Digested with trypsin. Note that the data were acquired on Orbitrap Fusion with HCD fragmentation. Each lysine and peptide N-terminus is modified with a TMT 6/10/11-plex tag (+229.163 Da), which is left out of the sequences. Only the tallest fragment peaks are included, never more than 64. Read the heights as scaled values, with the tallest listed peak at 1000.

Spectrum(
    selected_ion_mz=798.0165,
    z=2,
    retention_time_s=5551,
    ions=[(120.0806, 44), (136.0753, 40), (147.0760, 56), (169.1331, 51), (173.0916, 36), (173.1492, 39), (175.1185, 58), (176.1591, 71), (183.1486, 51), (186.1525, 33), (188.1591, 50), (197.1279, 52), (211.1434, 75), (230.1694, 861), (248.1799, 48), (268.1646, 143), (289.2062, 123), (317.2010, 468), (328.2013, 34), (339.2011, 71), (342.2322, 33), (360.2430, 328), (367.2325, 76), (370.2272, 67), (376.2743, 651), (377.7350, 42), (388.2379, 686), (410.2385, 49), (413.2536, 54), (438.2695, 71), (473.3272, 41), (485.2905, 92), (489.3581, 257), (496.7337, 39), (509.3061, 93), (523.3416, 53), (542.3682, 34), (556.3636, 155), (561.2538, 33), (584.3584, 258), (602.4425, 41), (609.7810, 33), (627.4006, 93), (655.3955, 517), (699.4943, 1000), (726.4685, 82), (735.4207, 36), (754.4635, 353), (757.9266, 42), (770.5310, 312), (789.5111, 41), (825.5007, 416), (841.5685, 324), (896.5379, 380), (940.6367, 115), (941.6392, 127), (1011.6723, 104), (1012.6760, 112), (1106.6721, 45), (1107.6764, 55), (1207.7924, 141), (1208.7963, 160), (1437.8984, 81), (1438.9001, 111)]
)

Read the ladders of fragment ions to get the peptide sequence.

The precursor at m/z 798.0165, charge 2+, has a neutral mass of 1594.018 Da.

y-ion series, C-terminus onward, starting at 19.018 (water plus a proton):
y1 376.2743: +357.2565 = K(+229.16)
y2 489.3581: +113.0838 = L/I
y3 602.4425: +113.0844 = L/I
y4 699.4943: +97.0518 = P
y5 770.5310: +71.0367 = A
y6 841.5685: +71.0375 = A
y7 940.6367: +99.0682 = V
y8 1011.6723: +71.0356 = A
y10 1207.7924: +196.1201 = a gap consistent with P + V
Taking the last y ion from MH+ leaves 387.23 = a gap consistent with A + S, or G + T, after taking off the terminal +229.16

For the b series, read from the N-terminus and start from a proton (1.007):
b1 317.2010: +316.1937 = S with the terminal +229.16
b2 388.2379: +71.0369 = A
b3 485.2905: +97.0526 = P
b4 584.3584: +99.0679 = V
b5 655.3955: +71.0371 = A
b6 754.4635: +99.0680 = V
b7 825.5007: +71.0372 = A
b8 896.5379: +71.0372 = A
b10 1106.6721: +210.1342 = a gap consistent with L/I + P
Last b -> MH+ - H2O (whole peptide): 470.34 = a gap consistent with K(+229.16) + L/I

The match is the peptide SAPVAVAAPLIK. Its calculated mass is 1594.022 Da. The ladders do not distinguish L from I.

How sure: 99%
Peak labels:
ion	m/z
internal PV-CO	169.1331
internal PL-CO	183.1486
internal PV	197.1279
internal PL	211.1434
whole tag	230.1694
internal APV	268.1646
a(1)	289.2062
b(1)	317.2010
internal APVA	339.2011
a(2)	360.2430
internal PVAV	367.2325
b(2)-H2O	370.2272
y(1)	376.2743
b(2)	388.2379
internal PVAVA	438.2695
b(3)	485.2905
y(2)	489.3581
internal PVAVAA	509.3061
a(4)	556.3636
b(4)	584.3584
y(3)	602.4425
a(5)	627.4006
b(5)	655.3955
y(4)	699.4943
a(6)	726.4685
b(6)	754.4635
y(5)	770.5310
b(7)	825.5007
y(6)	841.5685
b(8)	896.5379
y(7)	940.6367
y(7) isotope	941.6392
y(8)	1011.6723
y(8) isotope	1012.6760
b(10)	1106.6721
b(10) isotope	1107.6764
y(10)	1207.7924
y(10) isotope	1208.7963